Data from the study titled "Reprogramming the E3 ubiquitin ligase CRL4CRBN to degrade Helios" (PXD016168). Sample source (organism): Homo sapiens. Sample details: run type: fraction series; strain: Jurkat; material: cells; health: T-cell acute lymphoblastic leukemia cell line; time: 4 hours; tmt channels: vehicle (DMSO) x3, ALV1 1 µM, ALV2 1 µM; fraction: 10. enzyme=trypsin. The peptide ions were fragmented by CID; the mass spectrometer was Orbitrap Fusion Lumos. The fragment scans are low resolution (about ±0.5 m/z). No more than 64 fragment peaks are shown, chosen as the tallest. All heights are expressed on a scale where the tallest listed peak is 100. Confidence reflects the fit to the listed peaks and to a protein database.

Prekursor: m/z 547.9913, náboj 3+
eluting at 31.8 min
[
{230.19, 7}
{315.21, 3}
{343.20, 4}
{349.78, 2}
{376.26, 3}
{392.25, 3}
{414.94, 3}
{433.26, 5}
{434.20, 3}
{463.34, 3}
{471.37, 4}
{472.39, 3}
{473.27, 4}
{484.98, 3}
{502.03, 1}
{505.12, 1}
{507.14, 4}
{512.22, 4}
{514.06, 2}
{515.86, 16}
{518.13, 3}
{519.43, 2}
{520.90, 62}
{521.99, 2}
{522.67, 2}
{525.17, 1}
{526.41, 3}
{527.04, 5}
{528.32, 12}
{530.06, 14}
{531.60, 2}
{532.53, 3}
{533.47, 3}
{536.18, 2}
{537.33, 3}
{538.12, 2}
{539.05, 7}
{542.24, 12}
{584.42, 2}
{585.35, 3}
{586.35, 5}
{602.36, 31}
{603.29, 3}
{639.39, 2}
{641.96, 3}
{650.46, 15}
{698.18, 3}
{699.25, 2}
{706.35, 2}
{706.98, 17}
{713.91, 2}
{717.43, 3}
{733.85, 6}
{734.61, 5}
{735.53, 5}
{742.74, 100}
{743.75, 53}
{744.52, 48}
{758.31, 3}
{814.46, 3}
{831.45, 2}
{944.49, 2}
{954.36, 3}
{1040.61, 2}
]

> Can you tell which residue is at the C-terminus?
R, that is, arginine.

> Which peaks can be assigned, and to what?
y(11)^2+ at 641.96; b(6) at 742.74; parent-18^3+ at 542.24; b(6) isotope at 743.75

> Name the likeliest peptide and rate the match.
1) VEMLRLSLARNLAR (90%)

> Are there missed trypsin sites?
2, C-terminal to R5 and R10.